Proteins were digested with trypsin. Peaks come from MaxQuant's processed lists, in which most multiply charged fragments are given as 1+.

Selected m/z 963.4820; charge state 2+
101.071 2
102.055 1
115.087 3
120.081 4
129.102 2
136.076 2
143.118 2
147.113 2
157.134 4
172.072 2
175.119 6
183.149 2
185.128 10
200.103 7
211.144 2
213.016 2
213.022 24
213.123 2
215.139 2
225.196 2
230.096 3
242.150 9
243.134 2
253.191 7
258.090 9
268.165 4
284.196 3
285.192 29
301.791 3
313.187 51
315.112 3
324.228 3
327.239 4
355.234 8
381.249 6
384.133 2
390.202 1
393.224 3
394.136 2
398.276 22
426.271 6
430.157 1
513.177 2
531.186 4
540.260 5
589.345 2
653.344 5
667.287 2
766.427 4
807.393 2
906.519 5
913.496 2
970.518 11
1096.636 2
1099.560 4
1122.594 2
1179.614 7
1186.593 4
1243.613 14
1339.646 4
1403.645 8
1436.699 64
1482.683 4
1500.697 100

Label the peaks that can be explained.
y1 +R at 175.119, y3 +FA at 393.224, y4 +M[+15.9949] at 540.260, y5 +L at 653.344, y6 +L at 766.427, y7 +F at 913.496, y8 +G at 970.518, y9 +E at 1099.560, y10 +S at 1186.593, y11 +G at 1243.613, y12 +C[+57.0215] at 1403.645, y13 +P at 1500.697, y14(2+) +L at 807.393, b2 +IA at 185.128, b4 +AG at 313.187, b5 +L at 426.271, y5-CH4SO at 589.345, y8-CH4SO at 906.519, y10-CH4SO at 1122.594, y11-CH4SO at 1179.614, y12-CH4SO at 1339.646, y13-CH4SO at 1436.699, y13-H2O at 1482.683, a2 at 157.134, a4 at 285.192, a5 at 398.276, internal LP-CO at 183.149, internal AAG at 200.103, internal LP at 211.144, internal PC[+57.0215]-CO at 230.096, internal AGL at 242.150, internal PC[+57.0215] at 258.090, internal GLP at 268.165, internal PC[+57.0215]G at 315.112, internal PC[+57.0215]GSE at 531.186, imm(E) at 102.055, imm(F) at 120.081

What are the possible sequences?
IAAGLPC[+57.0215]GSEGFLLM[+15.9949]FAR (very strong, 98%)

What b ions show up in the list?
b2, b4 and b5.

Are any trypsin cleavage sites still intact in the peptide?
Zero missed sites.